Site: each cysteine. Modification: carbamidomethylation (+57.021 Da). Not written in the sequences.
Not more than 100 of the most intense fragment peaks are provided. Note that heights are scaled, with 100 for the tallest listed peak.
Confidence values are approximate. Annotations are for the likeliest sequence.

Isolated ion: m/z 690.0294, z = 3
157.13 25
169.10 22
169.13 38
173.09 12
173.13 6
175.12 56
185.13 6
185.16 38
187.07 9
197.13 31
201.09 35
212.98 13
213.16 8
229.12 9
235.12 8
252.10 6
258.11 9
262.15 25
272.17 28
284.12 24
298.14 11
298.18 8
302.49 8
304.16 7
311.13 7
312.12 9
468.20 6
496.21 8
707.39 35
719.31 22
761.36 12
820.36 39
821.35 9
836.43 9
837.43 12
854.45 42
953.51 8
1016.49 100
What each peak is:
175.12 y1
272.17 y2
719.31 y6
820.36 y7
1016.49 y9
707.39 b7
854.45 b8
953.51 b9
836.43 b8-H2O
837.43 b8-NH3
157.13 int LA-CO
169.13 int VP-CO
185.13 int LA
197.13 int VP
298.18 int PVT
Sequences that fit: {"QHAVSLAFVVPVTGTCEPR": "85%", "something unlisted": "15%"}
Mods: only the fixed ones | Share of listed intensity explained: 60% | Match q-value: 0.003

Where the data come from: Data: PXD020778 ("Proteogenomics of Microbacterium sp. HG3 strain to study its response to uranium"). The biological material was derived from Microbacterium sp. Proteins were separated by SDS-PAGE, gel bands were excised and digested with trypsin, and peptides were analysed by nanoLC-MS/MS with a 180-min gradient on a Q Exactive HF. Sample conditions: strain: HG3. Enzyme used for proteolysis: trypsin. These spectra were measured on Q Exactive HF.